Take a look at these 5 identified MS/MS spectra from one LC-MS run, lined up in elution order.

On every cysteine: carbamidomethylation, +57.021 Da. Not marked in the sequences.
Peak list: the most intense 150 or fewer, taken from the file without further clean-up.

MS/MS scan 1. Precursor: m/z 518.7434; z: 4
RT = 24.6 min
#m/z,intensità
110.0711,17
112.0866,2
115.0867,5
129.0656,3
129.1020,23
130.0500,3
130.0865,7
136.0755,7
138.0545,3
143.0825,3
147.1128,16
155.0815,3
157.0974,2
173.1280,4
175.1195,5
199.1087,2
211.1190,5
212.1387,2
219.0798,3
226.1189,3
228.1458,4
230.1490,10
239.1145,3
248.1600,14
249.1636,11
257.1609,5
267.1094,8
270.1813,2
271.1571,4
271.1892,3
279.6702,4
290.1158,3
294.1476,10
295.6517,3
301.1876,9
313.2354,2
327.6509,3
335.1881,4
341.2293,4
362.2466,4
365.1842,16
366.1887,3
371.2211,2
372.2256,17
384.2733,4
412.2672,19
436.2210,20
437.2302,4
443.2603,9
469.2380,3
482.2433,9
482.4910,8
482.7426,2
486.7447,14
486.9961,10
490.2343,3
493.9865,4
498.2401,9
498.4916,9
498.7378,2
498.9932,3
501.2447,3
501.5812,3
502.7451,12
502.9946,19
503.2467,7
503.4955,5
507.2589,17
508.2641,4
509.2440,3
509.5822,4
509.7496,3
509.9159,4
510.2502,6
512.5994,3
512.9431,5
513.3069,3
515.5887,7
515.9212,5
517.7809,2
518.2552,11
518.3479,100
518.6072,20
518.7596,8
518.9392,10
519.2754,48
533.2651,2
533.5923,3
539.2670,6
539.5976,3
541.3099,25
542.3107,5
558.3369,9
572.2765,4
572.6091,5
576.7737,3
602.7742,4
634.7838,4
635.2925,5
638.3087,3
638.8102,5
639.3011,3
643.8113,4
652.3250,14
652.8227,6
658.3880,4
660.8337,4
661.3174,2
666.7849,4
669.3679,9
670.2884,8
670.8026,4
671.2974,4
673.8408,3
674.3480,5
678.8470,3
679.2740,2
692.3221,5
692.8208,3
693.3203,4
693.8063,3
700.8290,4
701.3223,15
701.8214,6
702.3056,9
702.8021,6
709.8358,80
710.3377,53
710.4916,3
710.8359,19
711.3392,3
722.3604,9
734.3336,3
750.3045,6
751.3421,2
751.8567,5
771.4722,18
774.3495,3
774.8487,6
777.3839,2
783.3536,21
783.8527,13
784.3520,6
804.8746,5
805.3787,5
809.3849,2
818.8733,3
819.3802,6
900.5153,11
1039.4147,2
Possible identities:
1. ARLAEQAERYDDM[Oxidation]AAAM[Oxidation]K 95%
2. ARLAEQAERYDDM[Oxidation]ASAMK 5%
Different peptides fit this precursor.
Elemental formula: C84H138N26O31S2
Calculated monoisotopic mass: 2070.9463 Da
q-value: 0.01
Peak identities (first sequence):
709.8358  b(12) 2+
710.3377  b(12) 2+ isotope
541.3099  b(5)
129.1020  y(1)-H2O
783.3536  b(13) 2+
436.2210  y(4)
710.8359  b(12) 2+ 2nd isotope
502.9946  parent-CH4SO 4+ isotope
412.2672  b(4)
507.2589  y(5)
372.2256  y(4)-CH4SO
365.1842  y(3)
147.1128  y(1)
701.3223  b(12)-NH3 2+
652.3250  b(11) 2+
783.8527  b(13) 2+ isotope
502.7451  parent-CH4SO 4+
230.1490  y(2)-CH4SO
294.1476  y(2)
702.3056  y(12) 2+
669.3679  b(6)
443.2603  y(5)-CH4SO
301.1876  y(3)-CH4SO
503.2467  parent-CH4SO 4+ 2nd isotope
130.0865  y(1)-NH3
136.0755  Y immonium
652.8227  b(11) 2+ isotope
701.8214  b(12)-NH3 2+ isotope
702.8021  y(12) 2+ isotope
784.3520  b(13) 2+ 2nd isotope
503.4955  parent-CH4SO 4+ 3rd isotope
115.0867  internal AA-CO
542.3107  b(5) isotope
211.1190  b(2)-NH3
634.7838  y(11)-CH4SO 2+
666.7849  y(11) 2+
508.2641  y(5) isotope
335.1881  b(6) 2+
341.2293  b(3)
271.1571  b(5) 2+
700.8290  b(12)-H2O 2+
228.1458  b(2)
643.8113  b(11)-NH3 2+
384.2733  a(4)
295.6517  y(6)-CH4SO 2+
711.3392  b(12) 2+ 3rd isotope
143.0825  internal AA
818.8733  b(14) 2+
774.3495  b(13)-H2O 2+
219.0798  internal M[Oxidation]A
327.6509  y(6) 2+
490.2343  y(5)-NH3
290.1158  internal M[Oxidation]AA
366.1887  y(3) isotope
112.0866  R-NH3 immonium
313.2354  a(3)

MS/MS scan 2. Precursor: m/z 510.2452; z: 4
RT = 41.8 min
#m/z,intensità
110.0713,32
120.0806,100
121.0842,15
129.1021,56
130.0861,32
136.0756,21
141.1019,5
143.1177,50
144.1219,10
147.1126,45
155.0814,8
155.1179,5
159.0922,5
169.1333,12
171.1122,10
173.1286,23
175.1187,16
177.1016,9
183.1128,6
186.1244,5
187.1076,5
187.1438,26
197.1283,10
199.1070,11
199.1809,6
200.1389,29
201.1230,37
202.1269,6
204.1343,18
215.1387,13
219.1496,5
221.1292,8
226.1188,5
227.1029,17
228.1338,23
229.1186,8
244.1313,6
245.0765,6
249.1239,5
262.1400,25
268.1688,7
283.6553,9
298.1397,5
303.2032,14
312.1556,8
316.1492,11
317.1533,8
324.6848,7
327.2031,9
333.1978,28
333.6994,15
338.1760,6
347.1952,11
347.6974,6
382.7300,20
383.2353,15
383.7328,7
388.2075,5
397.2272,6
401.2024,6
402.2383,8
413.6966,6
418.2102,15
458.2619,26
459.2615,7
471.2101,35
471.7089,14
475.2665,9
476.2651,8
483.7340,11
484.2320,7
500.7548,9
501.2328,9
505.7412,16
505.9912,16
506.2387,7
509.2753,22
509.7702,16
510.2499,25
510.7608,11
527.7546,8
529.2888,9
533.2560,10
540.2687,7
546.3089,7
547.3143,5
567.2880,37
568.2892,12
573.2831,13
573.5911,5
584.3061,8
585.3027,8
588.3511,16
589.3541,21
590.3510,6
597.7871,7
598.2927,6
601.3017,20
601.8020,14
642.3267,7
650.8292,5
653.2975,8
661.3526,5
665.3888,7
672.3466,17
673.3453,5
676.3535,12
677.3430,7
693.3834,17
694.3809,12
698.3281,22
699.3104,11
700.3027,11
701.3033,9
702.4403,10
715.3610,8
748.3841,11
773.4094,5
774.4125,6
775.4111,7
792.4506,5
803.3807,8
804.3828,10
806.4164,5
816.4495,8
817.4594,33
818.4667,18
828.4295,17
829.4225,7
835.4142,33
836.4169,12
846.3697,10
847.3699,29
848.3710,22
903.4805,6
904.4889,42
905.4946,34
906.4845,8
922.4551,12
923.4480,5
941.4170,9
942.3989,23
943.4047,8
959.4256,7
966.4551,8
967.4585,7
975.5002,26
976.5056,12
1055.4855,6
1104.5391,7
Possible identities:
1. QLRADMEDLMSSKDDVGK 99%
Elemental formula: C82H140N24O32S2
Calculated monoisotopic mass: 2036.9507 Da
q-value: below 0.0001
Peak identities:
129.1021  y(1)-H2O
147.1126  y(1)
567.2880  b(5)-NH3
471.2101  b(8)-H2O 2+
835.4142  y(8)
130.0861  y(1)-NH3
942.3989  b(8)-NH3
698.3281  b(6)-NH3
204.1343  y(2)
505.7412  parent-H2O 4+
505.9912  parent-NH3 4+
418.2102  y(8) 2+
471.7089  b(8)-H2O 2+ isotope
303.2032  y(3)
568.2892  b(5)-NH3 isotope
836.4169  y(8) isotope
483.7340  y(9) 2+
748.3841  y(7)
533.2560  y(5)
283.6553  b(5)-H2O 2+
941.4170  b(8)-H2O
966.4551  y(9)
943.4047  b(8)-NH3 isotope
653.2975  y(12)-H2O 2+
527.7546  b(9)-H2O 2+
715.3610  b(6)
959.4256  b(8)
597.7871  y(11) 2+
484.2320  y(9) 2+ isotope
506.2387  parent-NH3 4+ isotope
967.4585  y(9) isotope
540.2687  y(10) 2+
401.2024  y(4)-NH3
598.2927  y(11) 2+ isotope
413.6966  b(7)-H2O 2+
1055.4855  b(9)-NH3
186.1244  y(2)-H2O
661.3526  y(6)
187.1076  y(2)-NH3

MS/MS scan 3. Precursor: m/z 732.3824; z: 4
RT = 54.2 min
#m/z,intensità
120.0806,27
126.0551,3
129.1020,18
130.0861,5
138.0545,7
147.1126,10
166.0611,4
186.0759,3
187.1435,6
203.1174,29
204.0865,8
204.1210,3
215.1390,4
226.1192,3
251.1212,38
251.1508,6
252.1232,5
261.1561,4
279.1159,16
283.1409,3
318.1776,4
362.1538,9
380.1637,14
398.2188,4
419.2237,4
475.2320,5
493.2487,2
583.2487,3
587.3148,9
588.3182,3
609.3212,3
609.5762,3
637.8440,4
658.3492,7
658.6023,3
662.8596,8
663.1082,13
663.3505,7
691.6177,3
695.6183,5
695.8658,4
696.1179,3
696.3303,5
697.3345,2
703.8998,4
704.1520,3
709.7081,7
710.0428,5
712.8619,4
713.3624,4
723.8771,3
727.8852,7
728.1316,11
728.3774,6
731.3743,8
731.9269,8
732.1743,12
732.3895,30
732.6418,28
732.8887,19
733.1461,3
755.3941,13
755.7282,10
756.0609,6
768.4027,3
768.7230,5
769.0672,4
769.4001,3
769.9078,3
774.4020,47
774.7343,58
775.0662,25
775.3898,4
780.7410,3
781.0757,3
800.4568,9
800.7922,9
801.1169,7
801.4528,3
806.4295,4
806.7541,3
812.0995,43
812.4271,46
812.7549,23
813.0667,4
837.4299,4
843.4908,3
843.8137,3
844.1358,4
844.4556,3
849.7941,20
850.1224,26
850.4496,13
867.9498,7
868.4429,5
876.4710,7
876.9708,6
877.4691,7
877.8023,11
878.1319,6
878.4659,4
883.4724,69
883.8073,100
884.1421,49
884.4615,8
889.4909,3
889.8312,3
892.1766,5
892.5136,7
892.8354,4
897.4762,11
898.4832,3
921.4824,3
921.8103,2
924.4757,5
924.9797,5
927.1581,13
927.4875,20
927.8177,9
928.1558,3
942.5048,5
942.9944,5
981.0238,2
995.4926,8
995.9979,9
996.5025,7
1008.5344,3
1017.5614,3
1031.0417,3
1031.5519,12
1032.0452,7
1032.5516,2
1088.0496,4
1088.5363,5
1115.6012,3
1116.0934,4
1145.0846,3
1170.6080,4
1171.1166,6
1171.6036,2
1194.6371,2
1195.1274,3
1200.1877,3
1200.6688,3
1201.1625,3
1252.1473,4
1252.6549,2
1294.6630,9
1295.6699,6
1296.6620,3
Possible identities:
1. FMTLLGHSRPIWYVGRDPAAAPATGNK 99%
Elemental formula: C133H204N38O35S
Calculated monoisotopic mass: 2925.5072 Da
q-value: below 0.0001
Peak identities:
883.8073  y(25) 3+ isotope
883.4724  y(25) 3+
774.7343  y(22) 3+ isotope
884.1421  y(25) 3+ 2nd isotope
774.4020  y(22) 3+
812.4271  y(23) 3+ isotope
812.0995  y(23) 3+
251.1212  a(2)
732.3895  parent 4+
732.6418  parent 4+ isotope
120.0806  F immonium
850.1224  y(24) 3+ isotope
775.0662  y(22) 3+ 2nd isotope
812.7549  y(23) 3+ 2nd isotope
927.4875  y(26) 3+ isotope
849.7941  y(24) 3+
732.8887  parent 4+ 2nd isotope
129.1020  y(1)-H2O
279.1159  b(2)
380.1637  b(3)
927.1581  y(26) 3+
755.3941  y(21) 3+
850.4496  y(24) 3+ 2nd isotope
897.4762  y(10)
728.1316  parent-NH3 4+
755.7282  y(21) 3+ isotope
147.1126  y(1)
587.3148  y(6)
362.1538  b(3)-H2O
927.8177  y(26) 3+ 2nd isotope
662.8596  y(14) 2+
995.4926  y(11)-NH3
727.8852  parent-H2O 4+
709.7081  b(18) 3+
658.3492  y(7)
663.3505  b(6)
996.5025  y(11)-NH3 isotope
728.3774  parent-NH3 4+ isotope
756.0609  y(21) 3+ 2nd isotope
1171.1166  b(21) 2+ isotope
187.1435  internal TL-CO
130.0861  y(1)-NH3
475.2320  b(4)-H2O
695.6183  y(26) 4+
252.1232  a(2) isotope
710.0428  b(18) 3+ isotope
942.5048  y(18) 2+
318.1776  y(3)
261.1561  y(2)
695.8658  y(26) 4+ isotope
419.2237  y(4)
215.1390  internal TL
1170.6080  b(21) 2+
837.4299  y(16) 2+
588.3182  y(6) isotope
780.7410  b(21) 3+
696.1179  y(26) 4+ 2nd isotope
733.1461  parent 4+ 3rd isotope
928.1558  y(26) 3+ 3rd isotope
898.4832  y(10) isotope
781.0757  b(21) 3+ isotope
493.2487  b(4)

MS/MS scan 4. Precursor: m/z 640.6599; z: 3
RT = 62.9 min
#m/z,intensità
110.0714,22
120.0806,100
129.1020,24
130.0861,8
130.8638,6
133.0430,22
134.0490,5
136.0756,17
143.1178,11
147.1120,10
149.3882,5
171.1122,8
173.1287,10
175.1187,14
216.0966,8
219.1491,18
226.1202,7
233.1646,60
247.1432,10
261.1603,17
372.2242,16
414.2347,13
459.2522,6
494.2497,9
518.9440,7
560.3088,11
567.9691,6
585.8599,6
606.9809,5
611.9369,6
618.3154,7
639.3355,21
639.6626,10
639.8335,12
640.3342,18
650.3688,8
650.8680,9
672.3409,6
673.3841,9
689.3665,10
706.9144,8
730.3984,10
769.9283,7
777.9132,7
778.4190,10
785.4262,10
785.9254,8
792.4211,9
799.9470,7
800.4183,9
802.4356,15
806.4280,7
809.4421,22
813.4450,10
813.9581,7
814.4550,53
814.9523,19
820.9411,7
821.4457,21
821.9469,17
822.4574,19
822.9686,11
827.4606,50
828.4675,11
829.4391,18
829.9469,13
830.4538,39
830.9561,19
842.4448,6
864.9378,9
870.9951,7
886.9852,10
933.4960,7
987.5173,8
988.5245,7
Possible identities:
1. FVLSGANIMCPGLTSPGAK 99%
Elemental formula: C84H138N22O25S2
Calculated monoisotopic mass: 1918.9645 Da
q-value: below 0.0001
Peak identities:
120.0806  F immonium
827.4606  y(9)
129.1020  y(1)-H2O
809.4421  y(9)-H2O
133.0430  C(cam) immonium
219.1491  a(2)
372.2242  y(4)
802.4356  b(8)
414.2347  y(9) 2+
560.3088  y(6)
828.4675  y(9) isotope
730.3984  y(8)
147.1120  y(1)
785.4262  b(8)-NH3
247.1432  b(2)
689.3665  b(7)
673.3841  y(7)
494.2497  y(10) 2+
130.0861  y(1)-NH3
216.0966  internal SGA
226.1202  internal PGA
933.4960  b(9)
459.2522  y(5)
672.3409  b(7)-NH3

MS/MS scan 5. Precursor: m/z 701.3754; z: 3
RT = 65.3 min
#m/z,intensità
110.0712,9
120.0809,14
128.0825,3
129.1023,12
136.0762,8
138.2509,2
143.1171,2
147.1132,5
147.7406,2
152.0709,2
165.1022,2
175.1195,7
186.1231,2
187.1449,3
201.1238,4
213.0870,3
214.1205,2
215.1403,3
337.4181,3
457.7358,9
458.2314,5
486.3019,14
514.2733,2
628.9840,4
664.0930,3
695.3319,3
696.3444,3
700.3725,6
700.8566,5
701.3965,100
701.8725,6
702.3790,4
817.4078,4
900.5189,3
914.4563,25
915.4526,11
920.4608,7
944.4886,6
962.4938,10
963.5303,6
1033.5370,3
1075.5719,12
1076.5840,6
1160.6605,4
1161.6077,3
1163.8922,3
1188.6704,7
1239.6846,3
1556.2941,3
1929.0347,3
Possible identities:
1. EVLRESFTLLPDTDPLTR 90%
Elemental formula: C93H152N24O31
Calculated monoisotopic mass: 2101.1055 Da
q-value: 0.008
Peak identities:
914.4563  y(8)
120.0809  F immonium
486.3019  y(4)
1075.5719  b(9)
915.4526  y(8) isotope
962.4938  b(8)
457.7358  y(8) 2+
175.1195  y(1)
1188.6704  b(10)
944.4886  b(8)-H2O
1076.5840  b(9) isotope
817.4078  y(7)
201.1238  a(2)
1160.6605  a(10)
213.0870  internal PD
215.1403  internal TL
187.1449  internal TL-CO
186.1231  y(3)-H2O 2+
514.2733  y(9) 2+

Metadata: Organisms in this study: Homo sapiens and Mus musculus. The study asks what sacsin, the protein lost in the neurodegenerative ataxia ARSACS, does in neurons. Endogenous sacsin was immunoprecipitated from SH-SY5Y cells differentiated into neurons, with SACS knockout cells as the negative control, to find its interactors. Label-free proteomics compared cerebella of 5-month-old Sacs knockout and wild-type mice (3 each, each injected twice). Experimental condition: strain: C57BL/6; material: cerebellum; genotype: Sacs knockout; extract: whole tissue lysate (8 M urea); method: Orbitrap Exploris 480. The proteins had been digested by trypsin. Fragmented by HCD.